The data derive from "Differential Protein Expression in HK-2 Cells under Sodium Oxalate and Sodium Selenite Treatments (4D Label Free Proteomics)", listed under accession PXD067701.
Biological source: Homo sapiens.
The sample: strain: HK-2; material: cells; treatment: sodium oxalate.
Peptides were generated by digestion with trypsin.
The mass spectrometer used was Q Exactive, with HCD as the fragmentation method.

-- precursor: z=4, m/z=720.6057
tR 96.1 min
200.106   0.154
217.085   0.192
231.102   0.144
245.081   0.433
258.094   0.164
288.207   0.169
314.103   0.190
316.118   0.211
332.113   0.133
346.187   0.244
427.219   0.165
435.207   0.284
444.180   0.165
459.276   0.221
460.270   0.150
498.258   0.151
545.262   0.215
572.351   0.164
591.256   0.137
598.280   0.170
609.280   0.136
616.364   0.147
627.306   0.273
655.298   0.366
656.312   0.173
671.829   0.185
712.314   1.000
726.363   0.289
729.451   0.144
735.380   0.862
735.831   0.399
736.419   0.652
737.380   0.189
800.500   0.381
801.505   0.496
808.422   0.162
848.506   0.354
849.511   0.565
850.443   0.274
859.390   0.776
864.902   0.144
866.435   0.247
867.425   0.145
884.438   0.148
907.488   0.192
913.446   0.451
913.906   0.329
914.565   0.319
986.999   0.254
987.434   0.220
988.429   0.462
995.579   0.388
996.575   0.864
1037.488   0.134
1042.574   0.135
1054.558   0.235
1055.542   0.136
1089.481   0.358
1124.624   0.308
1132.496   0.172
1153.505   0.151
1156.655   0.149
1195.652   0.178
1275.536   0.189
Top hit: DSELLIHVFPC[+57.0215]VPERPGMPC[+57.0215]PGEDK
Confidence: highly likely
Runners-up: n/a
Elemental formula: C125H195N33O39S3
Mass error: +16.8 ppm
Share of listed intensity explained: 8%
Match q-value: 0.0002
Protein: Protein kinase C iota type (PRKCI, P41743)
Protein positions: 98-122
Precursor neutral mass: 2878.394 Da
Order taken from the database: D1-E3, L4-H7, P10-C11, V12-C20, P21-K25
Identified fragments: 545.262: y(5), 609.280: y(16)^3, 332.113: b(3), 808.422: b(7), 907.488: b(8), 1054.558: b(9), 656.312: b(11)^2, 314.103: b(3)-18